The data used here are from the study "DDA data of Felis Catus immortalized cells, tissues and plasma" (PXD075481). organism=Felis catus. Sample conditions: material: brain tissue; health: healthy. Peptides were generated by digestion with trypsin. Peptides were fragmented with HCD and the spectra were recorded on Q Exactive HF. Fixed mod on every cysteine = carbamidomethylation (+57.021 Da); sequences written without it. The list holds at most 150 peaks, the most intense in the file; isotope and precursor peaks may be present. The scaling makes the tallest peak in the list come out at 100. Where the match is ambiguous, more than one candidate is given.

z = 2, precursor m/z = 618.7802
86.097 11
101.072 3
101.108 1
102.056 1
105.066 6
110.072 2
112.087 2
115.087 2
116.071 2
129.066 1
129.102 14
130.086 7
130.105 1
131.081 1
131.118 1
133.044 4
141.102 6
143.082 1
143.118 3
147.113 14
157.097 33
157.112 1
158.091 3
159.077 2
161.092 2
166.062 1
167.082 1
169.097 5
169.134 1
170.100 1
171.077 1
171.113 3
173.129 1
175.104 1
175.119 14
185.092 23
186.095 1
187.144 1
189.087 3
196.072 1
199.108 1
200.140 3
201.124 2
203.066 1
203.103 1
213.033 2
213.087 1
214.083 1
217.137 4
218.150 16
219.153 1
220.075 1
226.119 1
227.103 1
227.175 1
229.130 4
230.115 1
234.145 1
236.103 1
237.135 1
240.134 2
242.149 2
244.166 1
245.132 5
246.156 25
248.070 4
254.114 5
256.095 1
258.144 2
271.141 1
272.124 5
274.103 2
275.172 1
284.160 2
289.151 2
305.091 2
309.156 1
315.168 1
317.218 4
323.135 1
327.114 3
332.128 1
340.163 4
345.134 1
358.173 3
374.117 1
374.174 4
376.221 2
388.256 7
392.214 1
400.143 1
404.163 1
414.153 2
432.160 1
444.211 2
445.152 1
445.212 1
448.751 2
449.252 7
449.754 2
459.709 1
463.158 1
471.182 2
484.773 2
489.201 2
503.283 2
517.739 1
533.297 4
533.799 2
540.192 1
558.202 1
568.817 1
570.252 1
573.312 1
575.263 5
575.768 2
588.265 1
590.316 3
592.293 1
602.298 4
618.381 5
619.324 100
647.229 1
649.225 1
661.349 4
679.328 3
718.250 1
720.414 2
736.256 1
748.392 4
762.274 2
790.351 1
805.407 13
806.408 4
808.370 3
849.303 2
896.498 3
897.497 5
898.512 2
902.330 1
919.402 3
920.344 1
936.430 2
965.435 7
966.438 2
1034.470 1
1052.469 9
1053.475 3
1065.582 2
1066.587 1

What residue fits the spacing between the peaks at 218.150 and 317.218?
A residue mass of 99.068, that of valine (V), matches the observed gap of 99.068.

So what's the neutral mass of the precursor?
Using (m/z − 1.00728) × 2, the mass is 1235.546 Da.

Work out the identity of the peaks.
K immonium	101.108
y1-H2O	129.102
y1-NH3	130.086
y1-H2O isotope	130.105
internal SA-CO	131.081
C(cam) immonium	133.044
internal AV-CO	143.118
y1	147.113
a2	157.097
internal SA	159.077
b2-H2O	167.082
internal AV	171.113
b2	185.092
b2 isotope	186.095
y2-H2O	200.140
y2-NH3	201.124
internal SD	203.066
y2	218.150
y2 isotope	219.153
internal SC-CO	220.075
internal AVA	242.149
internal SC	248.070
b3-H2O	254.114
internal ASD-H2O	256.095
b3	272.124
internal ASD	274.103
internal SCG	305.091
y3	317.218
y4	388.256
a4	404.163
b4	432.160
y5	503.283
y11-H2O^2	517.739
b6-H2O	558.202
y12^2	575.263
y12^2 isotope	575.768
y6	590.316
y7	661.349
y8	748.392
y9	805.407
y9 isotope	806.408
b9	849.303
b10-H2O	902.330
b10	920.344
y10	965.435
y10 isotope	966.438
y11-H2O	1034.470
y11	1052.469
y11 isotope	1053.475

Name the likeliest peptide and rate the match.
* SPSCGSASDAVAK (confidence 0.99)

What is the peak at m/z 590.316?
The peak at m/z 590.316 is y6: the last 6 residues (SDAVAK), charge 1+.

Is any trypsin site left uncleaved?
None.

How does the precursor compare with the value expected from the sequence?
+0.5 ppm, based on a calculated m/z of 618.7799.

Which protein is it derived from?
Trafficking protein particle complex 12 (TRAPPC12, A0ABI7VQ63), residues 251 to 263.